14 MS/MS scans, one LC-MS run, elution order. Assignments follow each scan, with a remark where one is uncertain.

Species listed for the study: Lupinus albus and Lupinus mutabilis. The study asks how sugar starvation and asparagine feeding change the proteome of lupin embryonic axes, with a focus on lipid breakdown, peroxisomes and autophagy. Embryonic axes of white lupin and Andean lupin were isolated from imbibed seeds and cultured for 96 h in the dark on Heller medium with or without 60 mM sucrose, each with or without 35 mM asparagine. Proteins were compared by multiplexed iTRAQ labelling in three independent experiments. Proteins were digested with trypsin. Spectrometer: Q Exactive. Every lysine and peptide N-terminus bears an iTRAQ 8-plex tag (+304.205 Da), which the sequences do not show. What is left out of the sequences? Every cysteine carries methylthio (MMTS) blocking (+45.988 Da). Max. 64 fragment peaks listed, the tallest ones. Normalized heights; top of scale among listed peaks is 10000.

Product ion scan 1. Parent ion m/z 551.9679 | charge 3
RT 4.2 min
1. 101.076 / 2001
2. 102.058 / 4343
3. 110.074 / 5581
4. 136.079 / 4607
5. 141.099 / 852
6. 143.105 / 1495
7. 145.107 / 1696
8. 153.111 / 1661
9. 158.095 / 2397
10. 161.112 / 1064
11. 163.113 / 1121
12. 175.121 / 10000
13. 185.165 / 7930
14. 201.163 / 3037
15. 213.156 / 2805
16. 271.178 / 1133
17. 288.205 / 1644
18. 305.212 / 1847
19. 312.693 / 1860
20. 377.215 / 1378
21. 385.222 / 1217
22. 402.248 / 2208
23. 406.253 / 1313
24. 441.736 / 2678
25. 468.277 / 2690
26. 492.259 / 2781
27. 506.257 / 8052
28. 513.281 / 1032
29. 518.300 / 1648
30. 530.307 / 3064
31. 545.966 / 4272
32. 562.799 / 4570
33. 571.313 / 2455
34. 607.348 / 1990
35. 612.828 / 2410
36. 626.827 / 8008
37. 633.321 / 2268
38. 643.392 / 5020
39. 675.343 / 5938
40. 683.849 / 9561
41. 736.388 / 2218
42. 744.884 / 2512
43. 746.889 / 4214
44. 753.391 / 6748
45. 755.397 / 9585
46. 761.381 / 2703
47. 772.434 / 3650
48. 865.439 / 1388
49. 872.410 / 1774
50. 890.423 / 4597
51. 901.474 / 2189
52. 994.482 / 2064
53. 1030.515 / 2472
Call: YREEELQNLR (prob. 99%)
Modified residues: only the fixed ones | Precursor error: +1.8 ppm | Matched intensity: 53% | Order not fixed by the main ion series: none
Interpreted peaks:
158.095	y1-NH3
175.121	y1
271.178	y2-NH3
288.205	y2
305.212	whole tag
312.693	b2²⁺
377.215	b3²⁺
385.222	y3-NH3
402.248	y3
441.736	b4²⁺
468.277	b1
506.257	b5²⁺
513.281	y4-NH3
530.307	y4
545.966	precursor-H2O³⁺
562.799	b6²⁺
607.348	b2-NH3
626.827	b7²⁺
643.392	y5
675.343	b8-NH3²⁺
683.849	b8²⁺
736.388	b3-NH3
772.434	y6
865.439	b4-NH3
901.474	y7
994.482	b5-NH3
1030.515	y8

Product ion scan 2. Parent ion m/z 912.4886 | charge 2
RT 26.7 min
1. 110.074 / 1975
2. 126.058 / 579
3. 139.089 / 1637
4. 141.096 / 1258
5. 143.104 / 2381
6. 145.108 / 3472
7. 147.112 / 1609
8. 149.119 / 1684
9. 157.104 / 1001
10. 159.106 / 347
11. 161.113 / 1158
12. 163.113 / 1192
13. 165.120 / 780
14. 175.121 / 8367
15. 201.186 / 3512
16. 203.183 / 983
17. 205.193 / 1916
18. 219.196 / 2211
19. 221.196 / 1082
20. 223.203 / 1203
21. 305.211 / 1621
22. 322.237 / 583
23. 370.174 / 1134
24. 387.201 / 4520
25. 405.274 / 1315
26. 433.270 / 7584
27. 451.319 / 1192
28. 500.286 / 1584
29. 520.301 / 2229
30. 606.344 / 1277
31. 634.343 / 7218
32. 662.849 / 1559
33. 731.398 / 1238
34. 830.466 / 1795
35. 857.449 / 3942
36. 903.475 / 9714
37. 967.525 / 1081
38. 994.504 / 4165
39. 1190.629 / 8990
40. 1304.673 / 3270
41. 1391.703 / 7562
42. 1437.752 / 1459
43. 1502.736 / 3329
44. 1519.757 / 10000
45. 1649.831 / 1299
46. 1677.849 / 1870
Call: QSNPVHTQQLPDR (prob. 99%)
Modified residues: only the fixed ones | Precursor error: +1.9 ppm | Matched intensity: 65% | Order not fixed by the main ion series: T7-Q9, P11-D12
Interpreted peaks:
110.074	immonium H
175.121	y1
305.211	whole tag
370.174	y3-NH3
387.201	y3
405.274	a1
433.270	b1
500.286	y4
520.301	b2
606.344	a3
634.343	b3
662.849	b9²⁺
731.398	b4
830.466	b5
857.449	y7
903.475	precursor-H2O²⁺
967.525	b6
994.504	y8
1190.629	y10
1304.673	y11
1391.703	y12
1437.752	b10
1649.831	b12

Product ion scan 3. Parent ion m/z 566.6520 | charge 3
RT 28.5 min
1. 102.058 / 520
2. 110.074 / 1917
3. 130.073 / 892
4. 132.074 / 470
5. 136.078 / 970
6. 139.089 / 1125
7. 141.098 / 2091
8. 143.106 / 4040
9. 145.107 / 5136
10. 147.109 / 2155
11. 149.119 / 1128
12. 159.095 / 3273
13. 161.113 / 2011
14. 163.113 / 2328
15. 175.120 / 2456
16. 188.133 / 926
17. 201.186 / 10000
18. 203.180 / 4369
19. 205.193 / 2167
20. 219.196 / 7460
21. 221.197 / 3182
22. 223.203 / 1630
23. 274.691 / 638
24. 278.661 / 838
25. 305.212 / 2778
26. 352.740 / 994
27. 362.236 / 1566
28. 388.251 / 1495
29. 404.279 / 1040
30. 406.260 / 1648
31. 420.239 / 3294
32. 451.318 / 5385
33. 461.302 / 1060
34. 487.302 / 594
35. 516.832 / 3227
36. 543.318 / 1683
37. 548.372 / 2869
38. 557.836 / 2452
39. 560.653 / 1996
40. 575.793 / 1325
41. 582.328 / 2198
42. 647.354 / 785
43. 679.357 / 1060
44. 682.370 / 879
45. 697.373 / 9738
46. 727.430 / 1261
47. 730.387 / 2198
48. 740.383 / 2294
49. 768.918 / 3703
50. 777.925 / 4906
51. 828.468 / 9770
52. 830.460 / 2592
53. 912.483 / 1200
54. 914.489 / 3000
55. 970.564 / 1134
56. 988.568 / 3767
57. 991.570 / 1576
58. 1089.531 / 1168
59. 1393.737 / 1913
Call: TEGSWERPK (prob. 90%)
Modified residues: only the fixed ones | Precursor error: -1.0 ppm | Matched intensity: 14% | Order not fixed by the main ion series: G3-S4, W5-E6
Interpreted peaks:
274.691	y2²⁺
305.212	whole tag
352.740	y3²⁺
406.260	b1
451.318	y1
548.372	y2
560.653	precursor-H2O³⁺
575.793	b7²⁺
582.328	y7²⁺
679.357	b4

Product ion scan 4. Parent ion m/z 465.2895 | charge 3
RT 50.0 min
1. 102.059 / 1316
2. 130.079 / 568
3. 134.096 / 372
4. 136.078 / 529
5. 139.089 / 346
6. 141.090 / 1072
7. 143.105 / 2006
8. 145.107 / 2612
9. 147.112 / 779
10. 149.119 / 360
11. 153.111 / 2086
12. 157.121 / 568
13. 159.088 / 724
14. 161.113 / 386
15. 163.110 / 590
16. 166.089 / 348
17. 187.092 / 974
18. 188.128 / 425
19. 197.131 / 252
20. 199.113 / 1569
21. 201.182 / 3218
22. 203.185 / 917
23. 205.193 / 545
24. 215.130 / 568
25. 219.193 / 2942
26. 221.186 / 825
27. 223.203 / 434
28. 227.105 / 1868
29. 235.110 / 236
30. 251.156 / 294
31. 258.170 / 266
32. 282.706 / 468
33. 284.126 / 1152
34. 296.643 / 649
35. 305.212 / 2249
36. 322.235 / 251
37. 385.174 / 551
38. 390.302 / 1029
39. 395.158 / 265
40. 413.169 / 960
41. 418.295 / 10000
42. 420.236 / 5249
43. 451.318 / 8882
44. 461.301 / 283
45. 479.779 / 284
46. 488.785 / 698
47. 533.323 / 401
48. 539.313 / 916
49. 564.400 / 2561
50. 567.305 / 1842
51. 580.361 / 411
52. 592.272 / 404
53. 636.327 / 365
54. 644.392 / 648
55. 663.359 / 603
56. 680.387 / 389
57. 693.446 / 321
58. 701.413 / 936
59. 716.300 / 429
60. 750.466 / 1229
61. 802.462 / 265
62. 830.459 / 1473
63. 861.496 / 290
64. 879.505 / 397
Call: LPEGELK (prob. 50%); or LPEGEIK (prob. 50%)
These differ only by I and L, which have the same mass.
Interpreted peaks for the leading candidate:
282.706	y2²⁺
284.126	int PEG
305.212	whole tag
390.302	a1
413.169	int PEGE
418.295	b1
451.318	y1
479.779	y6-H2O²⁺
488.785	y6²⁺
564.400	y2
644.392	b3
693.446	y3
701.413	b4
750.466	y4
802.462	a5
830.459	b5
861.496	y5-H2O
879.505	y5

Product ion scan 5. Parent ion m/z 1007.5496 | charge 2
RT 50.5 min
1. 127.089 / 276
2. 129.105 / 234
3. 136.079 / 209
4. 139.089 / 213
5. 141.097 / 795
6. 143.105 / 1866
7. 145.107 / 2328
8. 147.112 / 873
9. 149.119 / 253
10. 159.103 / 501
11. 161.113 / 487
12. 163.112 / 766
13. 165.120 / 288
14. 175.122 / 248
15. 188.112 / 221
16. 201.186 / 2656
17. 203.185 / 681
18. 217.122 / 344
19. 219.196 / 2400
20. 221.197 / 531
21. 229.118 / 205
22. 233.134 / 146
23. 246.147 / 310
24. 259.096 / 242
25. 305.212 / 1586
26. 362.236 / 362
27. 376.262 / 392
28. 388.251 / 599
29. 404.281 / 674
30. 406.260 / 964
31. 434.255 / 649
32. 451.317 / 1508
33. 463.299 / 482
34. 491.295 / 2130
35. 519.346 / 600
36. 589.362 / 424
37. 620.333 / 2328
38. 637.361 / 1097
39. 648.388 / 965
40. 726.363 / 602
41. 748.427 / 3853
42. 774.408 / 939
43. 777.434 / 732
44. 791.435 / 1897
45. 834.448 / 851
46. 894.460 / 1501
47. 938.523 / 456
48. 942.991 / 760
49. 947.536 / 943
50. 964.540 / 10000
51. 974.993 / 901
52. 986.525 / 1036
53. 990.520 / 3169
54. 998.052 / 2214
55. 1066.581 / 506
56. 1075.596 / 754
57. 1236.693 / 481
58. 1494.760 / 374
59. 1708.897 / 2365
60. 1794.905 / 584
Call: TIEEGIESANNTK (prob. 90%)
Modified residues: only the fixed ones | Precursor error: +0.3 ppm | Matched intensity: 13% | Protein match: aldehyde dehydrogenase (NAD(+)) (Lalb_Chr22g0352881, A0A6A5NDA5) | Residues: 414-426 | Order not fixed by the main ion series: S8-T12
Interpreted peaks:
305.212	whole tag
406.260	b1
451.317	y1
519.346	b2
648.388	b3
777.434	b4
834.448	b5
938.523	y6
947.536	b6

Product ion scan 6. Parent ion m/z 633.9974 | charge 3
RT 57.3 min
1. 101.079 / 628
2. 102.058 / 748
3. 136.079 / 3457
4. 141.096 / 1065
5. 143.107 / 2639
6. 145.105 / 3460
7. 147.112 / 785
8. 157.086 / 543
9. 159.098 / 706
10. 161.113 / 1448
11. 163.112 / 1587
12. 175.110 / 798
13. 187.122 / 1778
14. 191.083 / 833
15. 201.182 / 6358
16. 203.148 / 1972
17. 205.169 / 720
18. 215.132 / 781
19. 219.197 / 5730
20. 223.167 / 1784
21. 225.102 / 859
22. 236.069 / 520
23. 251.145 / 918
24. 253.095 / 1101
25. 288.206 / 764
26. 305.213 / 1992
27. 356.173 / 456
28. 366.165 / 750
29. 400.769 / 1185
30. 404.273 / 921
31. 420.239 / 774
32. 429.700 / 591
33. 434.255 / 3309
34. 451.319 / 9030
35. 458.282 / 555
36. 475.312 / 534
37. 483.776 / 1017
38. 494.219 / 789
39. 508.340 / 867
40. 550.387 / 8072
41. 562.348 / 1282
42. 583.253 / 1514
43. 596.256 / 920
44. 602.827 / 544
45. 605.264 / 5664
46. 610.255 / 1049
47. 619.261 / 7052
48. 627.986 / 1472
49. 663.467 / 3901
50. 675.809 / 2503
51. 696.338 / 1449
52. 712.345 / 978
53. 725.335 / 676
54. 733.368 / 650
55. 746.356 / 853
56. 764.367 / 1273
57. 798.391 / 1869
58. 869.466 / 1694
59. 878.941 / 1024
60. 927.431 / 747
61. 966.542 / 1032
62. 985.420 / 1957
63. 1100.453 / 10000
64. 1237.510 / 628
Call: ECLSSDDHLVK (prob. 99%)
Modified residues: only the fixed ones | Precursor error: +0.6 ppm | Matched intensity: 47% | Order not fixed by the main ion series: S4-D6
Interpreted peaks:
253.095	int DH
305.213	whole tag
400.769	y4²⁺
434.255	b1
451.319	y1
458.282	y5²⁺
550.387	y2
583.253	b2
602.827	y8²⁺
610.255	b8-H2O²⁺
619.261	b8²⁺
627.986	precursor-H2O³⁺
663.467	y3
675.809	b9²⁺
696.338	b3
725.335	b10²⁺
985.420	b6
1100.453	b7
1237.510	b8

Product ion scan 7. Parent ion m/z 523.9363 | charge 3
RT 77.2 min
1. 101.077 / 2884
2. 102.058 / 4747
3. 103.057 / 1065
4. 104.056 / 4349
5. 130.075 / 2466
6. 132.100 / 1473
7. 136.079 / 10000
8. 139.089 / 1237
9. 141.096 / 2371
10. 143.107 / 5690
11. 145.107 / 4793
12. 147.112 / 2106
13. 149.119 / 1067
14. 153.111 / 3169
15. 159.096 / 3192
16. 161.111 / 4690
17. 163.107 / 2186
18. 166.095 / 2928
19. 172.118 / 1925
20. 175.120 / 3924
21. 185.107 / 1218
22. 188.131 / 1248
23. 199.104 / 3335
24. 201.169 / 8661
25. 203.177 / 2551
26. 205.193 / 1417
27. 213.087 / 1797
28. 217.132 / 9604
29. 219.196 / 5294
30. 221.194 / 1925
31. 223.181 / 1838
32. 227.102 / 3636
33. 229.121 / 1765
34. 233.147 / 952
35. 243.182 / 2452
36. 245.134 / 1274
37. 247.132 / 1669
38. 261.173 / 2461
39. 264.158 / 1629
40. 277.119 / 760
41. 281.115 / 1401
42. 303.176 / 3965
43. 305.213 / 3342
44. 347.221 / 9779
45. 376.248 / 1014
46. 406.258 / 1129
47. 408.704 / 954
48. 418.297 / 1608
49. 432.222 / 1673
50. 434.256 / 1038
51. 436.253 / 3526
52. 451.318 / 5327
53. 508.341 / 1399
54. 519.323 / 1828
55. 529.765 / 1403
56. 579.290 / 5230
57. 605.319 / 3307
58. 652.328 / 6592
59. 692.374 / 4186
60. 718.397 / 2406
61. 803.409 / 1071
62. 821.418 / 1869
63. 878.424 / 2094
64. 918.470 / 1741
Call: MTDPEIFEQR (prob. 99%)
Modified residues: only the fixed ones | Precursor error: +3.8 ppm | Matched intensity: 23% | Order not fixed by the main ion series: T2-D3
Interpreted peaks:
104.056	immonium M
175.120	y1
303.176	y2
305.213	whole tag
432.222	y3
436.253	b1
579.290	y4
652.328	b3
692.374	y5
803.409	y6-H2O
821.418	y6
878.424	b5
918.470	y7

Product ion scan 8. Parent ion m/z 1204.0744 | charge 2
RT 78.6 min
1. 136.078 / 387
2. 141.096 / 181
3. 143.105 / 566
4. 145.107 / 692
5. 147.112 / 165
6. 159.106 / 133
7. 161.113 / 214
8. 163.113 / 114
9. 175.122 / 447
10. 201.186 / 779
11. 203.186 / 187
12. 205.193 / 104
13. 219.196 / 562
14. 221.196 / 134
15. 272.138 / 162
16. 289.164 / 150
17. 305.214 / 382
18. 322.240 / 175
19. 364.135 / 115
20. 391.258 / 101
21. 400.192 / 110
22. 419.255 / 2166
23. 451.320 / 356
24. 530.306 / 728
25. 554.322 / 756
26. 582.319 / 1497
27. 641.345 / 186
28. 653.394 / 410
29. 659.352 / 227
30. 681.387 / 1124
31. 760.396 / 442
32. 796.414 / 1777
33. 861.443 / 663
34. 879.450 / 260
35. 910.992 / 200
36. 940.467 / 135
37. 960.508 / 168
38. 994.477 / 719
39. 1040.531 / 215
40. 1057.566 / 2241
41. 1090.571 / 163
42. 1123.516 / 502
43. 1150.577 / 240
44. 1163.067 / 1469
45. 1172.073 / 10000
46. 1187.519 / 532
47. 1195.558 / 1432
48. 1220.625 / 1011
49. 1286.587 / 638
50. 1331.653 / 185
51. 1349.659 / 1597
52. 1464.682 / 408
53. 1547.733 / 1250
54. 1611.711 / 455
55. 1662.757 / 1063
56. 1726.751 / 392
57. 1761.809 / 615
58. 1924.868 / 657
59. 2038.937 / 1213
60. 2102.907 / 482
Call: NYVDM(+15.99)DEYPVTTELQNR (prob. 99%)
Modified residues: oxidation on M5 | Precursor error: +1.1 ppm | Matched intensity: 78% | Order not fixed by the main ion series: L14-Q15
Interpreted peaks:
136.078	immonium Y
175.122	y1
272.138	y2-NH3
289.164	y2
305.214	whole tag
391.258	a1
400.192	y3-NH3
419.255	b1
530.306	y4
554.322	a2
582.319	b2
641.345	y5-H2O
653.394	a3
659.352	y5
681.387	b3
760.396	y6
796.414	b4
861.443	y7
879.450	b5-CH4SO
960.508	y8
994.477	b6-CH4SO
1040.531	y9-NH3
1057.566	y9
1123.516	b7-CH4SO
1172.073	precursor-CH4SO²⁺
1187.519	b7
1195.558	precursor-NH3²⁺
1220.625	y10
1286.587	b8-CH4SO
1331.653	y11-H2O
1349.659	y11
1464.682	y12
1547.733	y13-CH4SO
1611.711	y13
1662.757	y14-CH4SO
1726.751	y14

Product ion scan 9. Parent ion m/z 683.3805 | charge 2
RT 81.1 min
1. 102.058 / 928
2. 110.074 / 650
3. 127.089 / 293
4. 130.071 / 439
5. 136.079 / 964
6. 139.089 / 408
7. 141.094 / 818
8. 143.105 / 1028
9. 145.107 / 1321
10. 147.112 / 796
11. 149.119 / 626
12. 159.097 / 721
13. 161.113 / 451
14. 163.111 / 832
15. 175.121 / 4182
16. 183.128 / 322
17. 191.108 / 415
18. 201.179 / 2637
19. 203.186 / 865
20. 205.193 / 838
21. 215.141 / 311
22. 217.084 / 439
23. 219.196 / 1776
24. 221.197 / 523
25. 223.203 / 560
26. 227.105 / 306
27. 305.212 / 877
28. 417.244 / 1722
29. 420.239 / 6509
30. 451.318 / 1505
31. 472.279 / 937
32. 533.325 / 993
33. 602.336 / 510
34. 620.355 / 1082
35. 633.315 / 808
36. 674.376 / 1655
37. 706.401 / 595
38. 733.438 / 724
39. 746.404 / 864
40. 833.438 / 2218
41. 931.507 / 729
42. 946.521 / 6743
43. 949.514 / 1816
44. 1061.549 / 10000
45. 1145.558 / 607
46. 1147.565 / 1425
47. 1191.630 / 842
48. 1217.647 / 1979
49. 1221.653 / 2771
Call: DLSLSELER (prob. 90%); or DLSISELER (prob. 10%)
These differ only by I and L, which have the same mass.
Modified residues: only the fixed ones | Precursor error: +0.8 ppm | Matched intensity: 45% | Order not fixed by the main ion series: S5-E6, L7-E8
Interpreted peaks for the leading candidate:
175.121	y1
305.212	whole tag
417.244	y3
420.239	b1
533.325	b2
602.336	b3-H2O
620.355	b3
633.315	y5
674.376	precursor-H2O²⁺
733.438	b4
746.404	y6
833.438	y7
931.507	b6-H2O
946.521	y8
949.514	b6
1191.630	b8

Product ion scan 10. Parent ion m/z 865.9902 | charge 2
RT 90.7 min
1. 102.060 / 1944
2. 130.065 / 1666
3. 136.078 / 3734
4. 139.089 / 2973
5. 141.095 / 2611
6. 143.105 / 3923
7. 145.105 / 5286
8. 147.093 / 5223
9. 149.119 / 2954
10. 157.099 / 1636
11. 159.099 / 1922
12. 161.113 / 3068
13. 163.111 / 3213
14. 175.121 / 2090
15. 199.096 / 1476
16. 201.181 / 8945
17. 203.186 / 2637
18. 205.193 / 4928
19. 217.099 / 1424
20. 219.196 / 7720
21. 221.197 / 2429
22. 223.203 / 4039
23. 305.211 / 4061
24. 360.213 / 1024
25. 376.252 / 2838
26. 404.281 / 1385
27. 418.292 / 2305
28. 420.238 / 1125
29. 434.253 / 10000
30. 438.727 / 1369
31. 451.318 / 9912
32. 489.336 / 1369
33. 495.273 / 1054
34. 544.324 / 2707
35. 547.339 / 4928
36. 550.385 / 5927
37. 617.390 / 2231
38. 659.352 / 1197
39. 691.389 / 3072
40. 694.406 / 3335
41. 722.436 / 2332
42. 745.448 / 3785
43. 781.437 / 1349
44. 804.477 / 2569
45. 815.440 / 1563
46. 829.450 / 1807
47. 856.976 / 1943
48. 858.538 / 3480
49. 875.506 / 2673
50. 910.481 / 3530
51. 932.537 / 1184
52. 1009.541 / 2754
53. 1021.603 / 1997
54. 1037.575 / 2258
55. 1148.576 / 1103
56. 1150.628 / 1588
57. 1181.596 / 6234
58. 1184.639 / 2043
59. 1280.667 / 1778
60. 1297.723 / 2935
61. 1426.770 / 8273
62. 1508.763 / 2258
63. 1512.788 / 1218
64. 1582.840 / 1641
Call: ELFSEVGDVK (prob. 99%)
Modified residues: only the fixed ones | Precursor error: -3.1 ppm | Matched intensity: 35% | Order not fixed by the main ion series: G7-D8
Interpreted peaks:
305.211	whole tag
434.253	b1
451.318	y1
547.339	b2
550.385	y2
694.406	b3
722.436	y4
781.437	b4
804.477	y5-NH3
856.976	precursor-H2O²⁺
910.481	b5
932.537	y6-H2O
1009.541	b6
1037.575	y7
1181.596	b8
1184.639	y8
1280.667	b9
1297.723	y9

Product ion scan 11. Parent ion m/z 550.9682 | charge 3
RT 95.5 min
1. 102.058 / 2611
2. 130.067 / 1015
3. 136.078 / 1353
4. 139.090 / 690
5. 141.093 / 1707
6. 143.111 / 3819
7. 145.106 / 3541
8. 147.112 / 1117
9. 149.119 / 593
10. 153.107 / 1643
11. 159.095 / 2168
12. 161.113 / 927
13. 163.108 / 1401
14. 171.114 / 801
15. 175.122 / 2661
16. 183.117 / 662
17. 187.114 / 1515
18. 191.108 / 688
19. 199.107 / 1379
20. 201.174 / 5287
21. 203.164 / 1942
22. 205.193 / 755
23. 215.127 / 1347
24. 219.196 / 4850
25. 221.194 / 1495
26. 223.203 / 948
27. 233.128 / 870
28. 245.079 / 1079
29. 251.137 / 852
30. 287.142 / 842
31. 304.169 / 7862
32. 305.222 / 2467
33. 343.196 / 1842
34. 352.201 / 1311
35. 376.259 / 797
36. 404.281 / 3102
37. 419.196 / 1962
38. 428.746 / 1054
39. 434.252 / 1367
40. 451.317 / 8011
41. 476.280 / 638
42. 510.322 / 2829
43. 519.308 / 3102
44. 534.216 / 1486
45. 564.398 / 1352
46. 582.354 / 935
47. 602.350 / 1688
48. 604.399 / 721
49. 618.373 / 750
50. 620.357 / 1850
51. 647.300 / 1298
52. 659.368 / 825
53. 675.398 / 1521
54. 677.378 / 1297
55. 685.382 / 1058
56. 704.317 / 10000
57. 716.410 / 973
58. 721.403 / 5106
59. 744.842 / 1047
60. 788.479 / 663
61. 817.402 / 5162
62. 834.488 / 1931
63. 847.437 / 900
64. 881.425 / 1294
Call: VDTTILGLDDER (prob. 99%)
Modified residues: only the fixed ones | Precursor error: +3.0 ppm | Matched intensity: 29% | Order not fixed by the main ion series: D9-E11
Interpreted peaks:
175.122	y1
404.281	b1
519.308	b2
534.216	y4
602.350	b3-H2O
620.357	b3
647.300	y5
704.317	y6
721.403	b4
817.402	y7
834.488	b5

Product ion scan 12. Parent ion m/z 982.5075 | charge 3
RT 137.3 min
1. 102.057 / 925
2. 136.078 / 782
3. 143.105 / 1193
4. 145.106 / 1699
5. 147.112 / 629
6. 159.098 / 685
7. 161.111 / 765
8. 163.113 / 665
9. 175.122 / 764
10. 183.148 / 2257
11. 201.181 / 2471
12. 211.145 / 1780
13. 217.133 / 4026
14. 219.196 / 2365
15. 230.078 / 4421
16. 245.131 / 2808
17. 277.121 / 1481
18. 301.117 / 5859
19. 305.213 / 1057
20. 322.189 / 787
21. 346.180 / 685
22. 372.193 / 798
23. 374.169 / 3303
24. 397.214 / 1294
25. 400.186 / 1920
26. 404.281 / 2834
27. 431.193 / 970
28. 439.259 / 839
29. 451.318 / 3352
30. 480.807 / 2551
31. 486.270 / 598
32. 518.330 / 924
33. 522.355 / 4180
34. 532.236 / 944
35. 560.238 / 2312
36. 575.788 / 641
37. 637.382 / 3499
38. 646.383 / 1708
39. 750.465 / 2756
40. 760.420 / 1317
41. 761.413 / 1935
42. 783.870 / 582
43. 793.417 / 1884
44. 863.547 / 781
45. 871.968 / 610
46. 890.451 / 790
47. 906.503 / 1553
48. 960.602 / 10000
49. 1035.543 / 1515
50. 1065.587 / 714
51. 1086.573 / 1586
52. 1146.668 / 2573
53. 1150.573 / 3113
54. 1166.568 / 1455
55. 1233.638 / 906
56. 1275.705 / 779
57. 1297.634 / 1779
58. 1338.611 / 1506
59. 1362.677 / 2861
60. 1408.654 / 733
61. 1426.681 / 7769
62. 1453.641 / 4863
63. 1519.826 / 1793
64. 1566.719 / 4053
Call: VNQMIEDYEPFEGEPLLDAK (prob. 99%)
Modified residues: only the fixed ones | Precursor error: +0.6 ppm | Matched intensity: 50% | Protein match: Putative translation elongation factor EF1B, gamma chain, S-crystallin (Lalb_Chr20g0123761, A0A6A4NZV4) | Residues: 395-414 | Order not fixed by the main ion series: N2-Q3, M4-Y8, P10-F11, G13-E14
Interpreted peaks:
136.078	immonium Y
183.148	int PL-CO
211.145	int PL
245.131	int MI
305.213	whole tag
374.169	int EPF
404.281	b1
431.193	int PFEG
451.318	y1
480.807	y6²⁺
522.355	y2
560.238	int PFEGE
637.382	y3
646.383	b3
750.465	y4
760.420	y11²⁺
863.547	y5
960.602	y6
1146.668	y8
1150.573	y17²⁺
1275.705	y9
1297.634	b8
1426.681	b9
1519.826	y11

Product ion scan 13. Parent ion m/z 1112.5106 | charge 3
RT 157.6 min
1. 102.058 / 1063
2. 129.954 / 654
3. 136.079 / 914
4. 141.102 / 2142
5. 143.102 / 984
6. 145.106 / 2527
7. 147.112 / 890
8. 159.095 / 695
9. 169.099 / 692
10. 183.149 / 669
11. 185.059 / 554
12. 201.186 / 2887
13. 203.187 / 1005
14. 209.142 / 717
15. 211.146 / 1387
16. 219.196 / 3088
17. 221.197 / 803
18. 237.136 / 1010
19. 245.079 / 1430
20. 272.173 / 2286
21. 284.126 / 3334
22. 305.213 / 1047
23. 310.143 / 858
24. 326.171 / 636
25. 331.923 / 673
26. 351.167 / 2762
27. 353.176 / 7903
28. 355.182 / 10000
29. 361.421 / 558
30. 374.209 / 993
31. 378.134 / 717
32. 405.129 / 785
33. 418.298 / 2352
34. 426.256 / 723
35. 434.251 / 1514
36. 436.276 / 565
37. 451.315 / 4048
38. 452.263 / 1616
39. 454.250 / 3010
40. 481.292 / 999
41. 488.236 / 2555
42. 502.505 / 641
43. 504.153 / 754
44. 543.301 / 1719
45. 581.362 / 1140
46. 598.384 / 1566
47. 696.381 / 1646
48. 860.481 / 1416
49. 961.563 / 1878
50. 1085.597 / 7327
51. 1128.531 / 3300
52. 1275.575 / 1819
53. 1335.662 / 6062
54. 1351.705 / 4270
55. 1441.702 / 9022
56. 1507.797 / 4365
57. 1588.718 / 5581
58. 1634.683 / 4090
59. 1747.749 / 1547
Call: IYDSTDEFDDEIPADCAPQDFFK (prob. 90%)
Modified residues: only the fixed ones | Precursor error: -1.4 ppm | Matched intensity: 30% | Protein match: Putative DnaJ domain-containing protein (Lalb_Chr15g0090711, A0A6A4PEB0) | Residues: 174-196 | Order not fixed by the main ion series: S4-E7, F8-E11, P13-A17, P18-Q19, D20-F21
Interpreted peaks:
136.079	immonium Y
284.126	int PAD
305.213	whole tag
418.298	b1
451.315	y1
504.153	int PADCA
543.301	y6²⁺
581.362	b2
598.384	y2
696.381	b3
860.481	y4
1085.597	y6
1128.531	b7
1588.718	y11
1634.683	b11

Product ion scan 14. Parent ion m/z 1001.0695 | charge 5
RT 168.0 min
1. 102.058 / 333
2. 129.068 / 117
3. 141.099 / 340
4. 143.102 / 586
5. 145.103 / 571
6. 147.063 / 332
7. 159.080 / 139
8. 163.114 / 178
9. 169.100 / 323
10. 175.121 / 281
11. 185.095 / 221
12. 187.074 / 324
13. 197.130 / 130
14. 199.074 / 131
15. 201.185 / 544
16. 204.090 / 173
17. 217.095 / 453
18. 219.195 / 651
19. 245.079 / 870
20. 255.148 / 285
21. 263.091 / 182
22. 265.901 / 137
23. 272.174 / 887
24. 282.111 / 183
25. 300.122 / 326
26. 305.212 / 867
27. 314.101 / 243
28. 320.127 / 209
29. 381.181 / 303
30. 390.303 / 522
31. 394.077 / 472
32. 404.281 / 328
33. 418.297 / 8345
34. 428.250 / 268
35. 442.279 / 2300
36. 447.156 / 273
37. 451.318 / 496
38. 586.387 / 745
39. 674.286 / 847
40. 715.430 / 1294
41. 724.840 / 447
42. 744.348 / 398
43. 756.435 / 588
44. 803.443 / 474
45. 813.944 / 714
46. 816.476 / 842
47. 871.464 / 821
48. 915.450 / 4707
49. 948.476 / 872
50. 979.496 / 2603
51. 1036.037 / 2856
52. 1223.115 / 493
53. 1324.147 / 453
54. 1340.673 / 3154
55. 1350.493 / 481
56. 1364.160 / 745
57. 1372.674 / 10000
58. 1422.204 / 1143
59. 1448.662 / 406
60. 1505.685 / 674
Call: LPAETGEDDDTGYDECIVPSDMNLITDDDFKEFVDGIPR (prob. 90%)
Modified residues: only the fixed ones | Precursor error: +1.7 ppm | Matched intensity: 55% | Order not fixed by the main ion series: P2-A3, G6-T11, Y13-L24, T26-D27, F30-E32, F33-D35, G36-I37
Interpreted peaks:
175.121	y1
197.130	int VP
245.079	int ED
255.148	y2-NH3
263.091	int CI
272.174	y2
282.111	int PSD-H2O
300.122	int PSD
305.212	whole tag
390.303	a1
394.077	int DEC
418.297	b1
442.279	y4
586.387	b3
715.430	b4
756.435	y10²⁺
803.443	y7
813.944	y11²⁺
816.476	b5
871.464	y12²⁺
915.450	y8-NH3
979.496	y14²⁺
1036.037	y15²⁺
1448.662	b11
1505.685	b12